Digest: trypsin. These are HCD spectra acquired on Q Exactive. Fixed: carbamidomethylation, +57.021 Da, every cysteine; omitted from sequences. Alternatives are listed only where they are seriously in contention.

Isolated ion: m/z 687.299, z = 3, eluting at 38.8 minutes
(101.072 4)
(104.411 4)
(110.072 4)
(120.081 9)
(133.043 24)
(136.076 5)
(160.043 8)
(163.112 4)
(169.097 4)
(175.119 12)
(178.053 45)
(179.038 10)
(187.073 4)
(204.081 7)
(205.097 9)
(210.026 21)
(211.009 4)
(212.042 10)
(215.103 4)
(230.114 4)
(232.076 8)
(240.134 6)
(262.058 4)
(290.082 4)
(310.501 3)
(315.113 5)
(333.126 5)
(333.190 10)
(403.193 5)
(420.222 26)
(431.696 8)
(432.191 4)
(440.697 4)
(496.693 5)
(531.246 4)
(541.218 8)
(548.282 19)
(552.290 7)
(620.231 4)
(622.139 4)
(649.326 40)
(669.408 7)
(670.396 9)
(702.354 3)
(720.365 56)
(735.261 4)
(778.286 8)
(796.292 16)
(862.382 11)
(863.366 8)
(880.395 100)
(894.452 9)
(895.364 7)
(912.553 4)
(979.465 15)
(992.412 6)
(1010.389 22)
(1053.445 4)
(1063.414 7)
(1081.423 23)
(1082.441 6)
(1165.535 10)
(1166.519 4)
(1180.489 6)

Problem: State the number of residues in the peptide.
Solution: The peptide is 20 residues long.

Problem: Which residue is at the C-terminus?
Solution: R, that is, arginine.

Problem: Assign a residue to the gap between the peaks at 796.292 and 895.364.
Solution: The gap is 99.072, which matches valine (V), residue mass 99.068.

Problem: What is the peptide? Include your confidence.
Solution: FGASGSCEVDAVCATQSGTR, confident, 99%

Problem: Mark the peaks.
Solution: {"Imm-Q": 101.072, "Imm-F": 120.081, "Imm-C(cam)": 133.043, "y1": 175.119, "int DA": 187.073, "int CA-28": 204.081, "b2": 205.097, "int VD": 215.103, "int TQ": 230.114, "int CA": 232.076, "int CE": 290.082, "int CAT-18": 315.113, "int CAT": 333.126, "y3": 333.190, "y4-17": 403.193, "y4": 420.222, "y8-18^2": 431.696, "y8-17^2": 432.191, "y8^2": 440.697, "y5-17": 531.246, "y5": 548.282, "y6": 649.326, "y7-18": 702.354, "y7": 720.365, "b8-18": 778.286, "b8": 796.292, "y8-18": 862.382, "y8-17": 863.366, "y8": 880.395, "b9": 895.364, "y9": 979.465, "b10": 1010.389, "b11-18": 1063.414, "b11": 1081.423, "y11": 1165.535, "b12": 1180.489}

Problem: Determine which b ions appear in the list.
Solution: b2, b8, b9, b10, b11 and b12.

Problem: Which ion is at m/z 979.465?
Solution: The ion observed at m/z 979.465 is y9. It represents the last 9 residues (VCATQSGTR), charge 1+.

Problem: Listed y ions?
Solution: y1, y3, y4, y5, y6, y7, y8, y9 and y11.

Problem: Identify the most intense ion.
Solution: The ion at m/z 880.395 is y8, corresponding to the last 8 residues (CATQSGTR), charge 1+.